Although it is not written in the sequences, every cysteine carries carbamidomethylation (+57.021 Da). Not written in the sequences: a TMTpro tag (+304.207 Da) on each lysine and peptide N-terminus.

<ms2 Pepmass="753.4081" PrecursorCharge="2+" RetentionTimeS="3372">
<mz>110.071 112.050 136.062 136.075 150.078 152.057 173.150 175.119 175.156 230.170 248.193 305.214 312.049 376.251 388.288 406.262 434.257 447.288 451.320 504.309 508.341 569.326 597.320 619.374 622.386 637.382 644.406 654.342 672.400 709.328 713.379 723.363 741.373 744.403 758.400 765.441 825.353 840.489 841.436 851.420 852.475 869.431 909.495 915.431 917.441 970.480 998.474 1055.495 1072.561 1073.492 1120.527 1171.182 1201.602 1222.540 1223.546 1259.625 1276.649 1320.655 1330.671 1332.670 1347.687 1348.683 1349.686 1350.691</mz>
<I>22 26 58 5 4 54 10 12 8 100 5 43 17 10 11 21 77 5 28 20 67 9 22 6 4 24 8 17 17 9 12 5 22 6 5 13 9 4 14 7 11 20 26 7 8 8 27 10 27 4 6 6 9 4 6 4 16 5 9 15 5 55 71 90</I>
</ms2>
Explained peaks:
451.32 y1 +K
508.34 y2 +G
637.38 y3 +E
765.44 y4 +Q
852.48 y5 +S
909.50 y6 +G
1072.56 y7 +Y
434.26 b1 +E
597.32 b2 +Y
654.34 b3 +G
741.37 b4 +S
869.43 b5 +Q
998.47 b6 +E
1055.50 b7 +G
619.37 y3-H2O
723.36 b4-H2O
851.42 b5-H2O
406.26 a1
569.33 a2
713.38 a4
841.44 a5
970.48 a6
744.40 prec-H2O++
136.08 imm Y
305.21 intact tag
Leading candidate: EYGSQEGK, probability 99%
Mods: only the fixed ones | Calculated mass: 1504.8019 Da | Matched intensity: 42% | Bonds covered: 7 of 7 | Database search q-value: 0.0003 | Protein match: RNA-binding protein 10 (RBM10, P98175) | Residues: 47-54 | Organism: Homo sapiens

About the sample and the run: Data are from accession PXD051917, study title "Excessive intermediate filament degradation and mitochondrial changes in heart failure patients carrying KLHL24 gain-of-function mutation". The sample was taken from Homo sapiens. Peptides were produced with trypsin as the protease. How were the spectra acquired? On Orbitrap Exploris 480, using HCD.